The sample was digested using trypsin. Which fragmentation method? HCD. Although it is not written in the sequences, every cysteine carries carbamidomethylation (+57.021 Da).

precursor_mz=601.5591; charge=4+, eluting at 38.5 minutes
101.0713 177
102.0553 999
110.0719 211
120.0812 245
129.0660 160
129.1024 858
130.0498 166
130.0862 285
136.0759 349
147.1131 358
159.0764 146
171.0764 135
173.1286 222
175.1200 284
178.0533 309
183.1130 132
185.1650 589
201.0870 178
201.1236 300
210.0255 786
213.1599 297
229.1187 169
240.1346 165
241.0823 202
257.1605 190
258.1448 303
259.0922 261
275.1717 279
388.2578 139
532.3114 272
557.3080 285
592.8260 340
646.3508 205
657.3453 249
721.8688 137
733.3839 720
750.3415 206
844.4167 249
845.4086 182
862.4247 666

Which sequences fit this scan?
LVKGHAYSVTGAEEVESNGSLQK (99%)

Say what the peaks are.
101.0713 imm Q
102.0553 imm E
110.0719 imm H
129.0660 int(GA)
129.1024 y_1-H2O
130.0862 y_1-NH3
136.0759 imm Y
147.1131 y_1
159.0764 int(TG)
173.1286 int(VT-CO)
183.1130 int(VT-H2O)
185.1650 a_2
201.0870 int(AE)
201.1236 int(VT)
213.1599 b_2
229.1187 int(EV)
241.0823 int(EE-H2O)
257.1605 y_2-H2O
258.1448 y_2-NH3
259.0922 int(EE)
275.1717 y_2
388.2578 y_3
532.3114 y_5
557.3080 b_11^2
592.8260 b_12^2
646.3508 y_6
657.3453 b_13^2
721.8688 b_14^2
733.3839 y_7
844.4167 y_8-H2O
845.4086 y_8-NH3
862.4247 y_8